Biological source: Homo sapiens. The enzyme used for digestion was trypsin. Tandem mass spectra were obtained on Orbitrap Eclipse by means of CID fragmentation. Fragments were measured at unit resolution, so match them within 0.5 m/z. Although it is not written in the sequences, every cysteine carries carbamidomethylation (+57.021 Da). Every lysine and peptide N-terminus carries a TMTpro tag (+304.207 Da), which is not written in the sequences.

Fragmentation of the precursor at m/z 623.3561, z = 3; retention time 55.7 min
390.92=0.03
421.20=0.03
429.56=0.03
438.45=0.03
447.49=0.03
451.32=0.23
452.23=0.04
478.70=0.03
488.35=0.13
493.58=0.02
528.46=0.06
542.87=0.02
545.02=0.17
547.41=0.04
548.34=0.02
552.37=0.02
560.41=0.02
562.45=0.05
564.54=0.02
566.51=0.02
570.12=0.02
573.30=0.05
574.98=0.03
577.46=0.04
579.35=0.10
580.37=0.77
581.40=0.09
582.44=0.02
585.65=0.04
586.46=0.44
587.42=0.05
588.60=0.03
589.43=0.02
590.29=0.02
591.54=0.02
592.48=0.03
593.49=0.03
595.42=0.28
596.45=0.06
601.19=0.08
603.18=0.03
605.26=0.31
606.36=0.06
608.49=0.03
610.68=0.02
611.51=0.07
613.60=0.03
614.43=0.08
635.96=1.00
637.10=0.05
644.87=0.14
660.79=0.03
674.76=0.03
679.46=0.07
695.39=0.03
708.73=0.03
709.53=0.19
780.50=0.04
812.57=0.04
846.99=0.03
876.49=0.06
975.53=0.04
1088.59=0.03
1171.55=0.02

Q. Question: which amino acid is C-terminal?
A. K, lysine.

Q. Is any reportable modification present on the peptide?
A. Nope.

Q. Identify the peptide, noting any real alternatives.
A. EPDTEVITVEK (confidence 0.99)

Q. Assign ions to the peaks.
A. [(447.49, "y5²⁺"), (451.32, "y1"), (452.23, "y1 13C"), (545.02, "b7²⁺"), (580.37, "y2"), (581.40, "y2 13C"), (586.46, "b8-H2O²⁺"), (595.42, "b8²⁺"), (635.96, "b9-H2O²⁺"), (644.87, "b9²⁺"), (679.46, "y3"), (709.53, "b10²⁺"), (780.50, "y4"), (876.49, "b5"), (975.53, "b6"), (1088.59, "b7")]

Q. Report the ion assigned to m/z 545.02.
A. At m/z 545.02 the ion is b7²⁺, which denotes the first 7 residues (EPDTEVI), charge 2+.

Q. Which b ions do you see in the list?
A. b5, b6, b7, b8, b9 and b10.

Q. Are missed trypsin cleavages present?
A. It has none.

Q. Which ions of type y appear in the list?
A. y1, y2, y3, y4 and y5.